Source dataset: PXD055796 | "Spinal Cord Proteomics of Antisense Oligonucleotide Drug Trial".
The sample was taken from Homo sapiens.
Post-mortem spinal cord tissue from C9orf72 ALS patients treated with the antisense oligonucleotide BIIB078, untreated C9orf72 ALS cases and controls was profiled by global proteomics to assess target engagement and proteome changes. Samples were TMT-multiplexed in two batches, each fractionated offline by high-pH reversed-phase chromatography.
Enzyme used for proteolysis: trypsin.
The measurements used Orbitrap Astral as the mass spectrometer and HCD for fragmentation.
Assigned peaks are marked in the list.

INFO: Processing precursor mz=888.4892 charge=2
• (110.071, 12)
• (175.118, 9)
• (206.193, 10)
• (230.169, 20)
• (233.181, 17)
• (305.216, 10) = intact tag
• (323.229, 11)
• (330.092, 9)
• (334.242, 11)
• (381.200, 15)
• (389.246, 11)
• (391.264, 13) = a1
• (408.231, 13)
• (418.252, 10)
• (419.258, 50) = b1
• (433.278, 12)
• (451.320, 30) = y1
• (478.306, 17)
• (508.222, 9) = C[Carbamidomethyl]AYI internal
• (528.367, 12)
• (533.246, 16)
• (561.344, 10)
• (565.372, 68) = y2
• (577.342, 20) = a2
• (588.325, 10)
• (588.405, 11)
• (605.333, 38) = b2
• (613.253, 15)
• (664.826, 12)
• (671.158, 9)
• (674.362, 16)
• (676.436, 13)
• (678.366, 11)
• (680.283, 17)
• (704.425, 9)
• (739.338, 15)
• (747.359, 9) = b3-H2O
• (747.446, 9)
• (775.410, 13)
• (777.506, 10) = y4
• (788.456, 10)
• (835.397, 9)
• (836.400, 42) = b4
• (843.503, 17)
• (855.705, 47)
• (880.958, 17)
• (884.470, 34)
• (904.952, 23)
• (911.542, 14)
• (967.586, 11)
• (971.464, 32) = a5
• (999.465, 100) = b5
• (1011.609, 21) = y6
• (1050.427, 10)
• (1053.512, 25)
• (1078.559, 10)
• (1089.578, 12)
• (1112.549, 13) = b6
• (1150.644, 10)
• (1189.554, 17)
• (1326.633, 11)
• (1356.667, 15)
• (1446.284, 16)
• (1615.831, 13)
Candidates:
1. [TMTpro]-NWC[Carbamidomethyl]AYIVNK[TMTpro] | secure
Chemical formula: C69[13C]14H128N16[15N]4O20S; Theoretical neutral mass: 1774.9686 Da; Source protein: EMILIN-2 (EMILIN2, Q9BXX0); Observed mass: 1774.964 Da; Residues the ladder does not order: none